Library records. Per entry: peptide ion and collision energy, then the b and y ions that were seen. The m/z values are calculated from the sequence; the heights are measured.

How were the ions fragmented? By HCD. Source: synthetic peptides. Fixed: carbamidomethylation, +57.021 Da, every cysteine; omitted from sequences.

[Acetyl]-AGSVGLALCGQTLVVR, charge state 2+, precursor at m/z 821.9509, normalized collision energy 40
171.076 9 b2
175.119 45 y1
258.108 46 b3
274.187 17 y2
357.177 41 b4
373.256 19 y3
414.198 100 b5
486.340 10 y4
527.282 19 b6
587.388 10 y5
598.320 7 b7
715.446 5 y6
772.468 30 y7
932.498 61 y8
1045.582 51 y9
1116.619 49 y10
1229.703 7 y11
1286.725 39 y12
1385.793 4 y13

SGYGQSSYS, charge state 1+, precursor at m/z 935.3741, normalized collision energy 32
145.061 6 b2
269.113 48 y2
308.124 100 b3
365.146 73 b4
443.177 13 y4
493.204 57 b5
580.236 29 b6
667.268 12 b7

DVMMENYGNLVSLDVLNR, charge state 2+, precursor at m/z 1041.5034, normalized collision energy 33
175.119 48 y1
215.103 41 b2
289.162 15 y2
346.143 56 b3
402.246 26 y3
477.184 11 b4
501.314 48 y4
606.226 7 b5
616.341 30 y5
729.425 15 y6
816.457 100 y7
883.332 7 b7
915.526 59 y8
1028.610 22 y9
1142.653 19 y10
1199.674 67 y11
1362.738 19 y12
1476.781 19 y13

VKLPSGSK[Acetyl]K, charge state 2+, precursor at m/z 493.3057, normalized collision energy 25
147.113 4 y1
228.171 40 b2
317.218 3 y2
323.182 3 y6^2
341.255 28 b3
379.724 7 y7^2
443.771 12 y8^2
461.272 1 y4
548.304 3 y5
645.357 100 y6
758.441 53 y7